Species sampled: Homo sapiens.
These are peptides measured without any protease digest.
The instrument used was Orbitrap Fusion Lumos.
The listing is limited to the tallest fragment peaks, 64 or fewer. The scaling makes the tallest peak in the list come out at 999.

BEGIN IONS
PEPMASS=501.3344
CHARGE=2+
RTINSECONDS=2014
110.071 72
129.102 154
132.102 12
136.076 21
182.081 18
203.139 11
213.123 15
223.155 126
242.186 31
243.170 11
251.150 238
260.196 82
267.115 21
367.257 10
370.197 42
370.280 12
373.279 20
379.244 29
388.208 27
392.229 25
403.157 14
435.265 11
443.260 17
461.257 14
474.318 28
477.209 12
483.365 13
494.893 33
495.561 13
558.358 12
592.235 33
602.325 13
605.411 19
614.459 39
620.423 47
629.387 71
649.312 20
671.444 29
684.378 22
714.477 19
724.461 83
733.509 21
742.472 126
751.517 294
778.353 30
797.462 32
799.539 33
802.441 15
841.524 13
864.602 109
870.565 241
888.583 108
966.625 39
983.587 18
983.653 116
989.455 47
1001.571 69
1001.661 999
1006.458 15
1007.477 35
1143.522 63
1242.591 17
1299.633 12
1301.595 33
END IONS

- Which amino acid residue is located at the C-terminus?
  Leucine or isoleucine (L/I)

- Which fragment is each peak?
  {"132.10": "y1 +L", "260.20": "y2 +K", "373.28": "y3 +I", "614.46": "y5 +IK", "751.52": "y6 +H", "864.60": "y7 +L", "251.15": "b2 +HL", "388.21": "b3 +H", "629.39": "b5 +IK", "742.47": "b6 +I", "870.57": "b7 +K", "242.19": "y2-H2O", "243.17": "y2-NH3", "483.37": "y4-H2O", "370.20": "b3-H2O", "724.46": "b6-H2O", "223.16": "a2", "714.48": "a6", "1001.66": "parent", "370.28": "internal KIK", "379.24": "internal HIK", "110.07": "imm H"}

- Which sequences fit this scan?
  HLHIKIKL
Certainty: 99%
Alternatives: none found